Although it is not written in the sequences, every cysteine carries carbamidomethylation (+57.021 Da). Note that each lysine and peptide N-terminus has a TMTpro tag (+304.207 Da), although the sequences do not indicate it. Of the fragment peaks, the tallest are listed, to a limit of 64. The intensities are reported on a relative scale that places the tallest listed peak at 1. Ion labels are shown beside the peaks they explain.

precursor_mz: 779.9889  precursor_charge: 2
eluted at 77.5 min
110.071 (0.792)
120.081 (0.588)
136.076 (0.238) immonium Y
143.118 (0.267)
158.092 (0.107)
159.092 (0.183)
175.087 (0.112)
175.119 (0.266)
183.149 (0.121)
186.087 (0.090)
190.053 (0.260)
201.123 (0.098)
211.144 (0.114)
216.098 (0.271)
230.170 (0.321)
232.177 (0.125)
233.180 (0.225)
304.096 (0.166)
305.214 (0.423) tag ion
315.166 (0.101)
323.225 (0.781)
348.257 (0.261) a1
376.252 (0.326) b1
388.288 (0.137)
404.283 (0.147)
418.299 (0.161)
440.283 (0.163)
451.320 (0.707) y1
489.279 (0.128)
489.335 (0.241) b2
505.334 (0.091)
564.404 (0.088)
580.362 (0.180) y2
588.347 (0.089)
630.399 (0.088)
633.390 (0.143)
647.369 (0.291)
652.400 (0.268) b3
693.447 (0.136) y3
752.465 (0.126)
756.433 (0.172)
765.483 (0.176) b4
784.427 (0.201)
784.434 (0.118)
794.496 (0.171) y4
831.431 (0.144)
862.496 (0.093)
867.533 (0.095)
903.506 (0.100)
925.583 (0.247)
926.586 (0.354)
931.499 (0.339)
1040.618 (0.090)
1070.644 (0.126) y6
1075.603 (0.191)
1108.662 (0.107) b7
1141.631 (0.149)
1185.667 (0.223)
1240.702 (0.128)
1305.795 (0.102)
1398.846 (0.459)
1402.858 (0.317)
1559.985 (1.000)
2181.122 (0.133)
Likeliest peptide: AIYLTLEK
Match confidence: 0.99
Mods: only the fixed ones
Formula: C61[13C]14H125N11[15N]4O19
Calculated mass: 1557.9627 Da
Precursor error: +0.3 ppm
Intensity explained: 23%
Bond coverage: 7 of 7
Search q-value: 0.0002
Protein: Similar to 3110080A02Rik protein (Predicted) (Ttpal, A6JX39)
Protein positions: 165-172
Organism: Rattus norvegicus
Observed mass: 1557.963 Da

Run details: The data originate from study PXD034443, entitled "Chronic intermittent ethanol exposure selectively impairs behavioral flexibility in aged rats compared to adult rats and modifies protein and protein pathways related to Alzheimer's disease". Species of origin: Rattus norvegicus. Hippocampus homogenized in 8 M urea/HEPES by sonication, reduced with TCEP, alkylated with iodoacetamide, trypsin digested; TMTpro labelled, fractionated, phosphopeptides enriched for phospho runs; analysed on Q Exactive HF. Sample conditions: material: hippocampus; time: aged (70 weeks old at start); tmt mix: ethanol gavage and water gavage rats; fraction: 16. The proteins had been digested by trypsin. The instrument in this experiment was Q Exactive HF.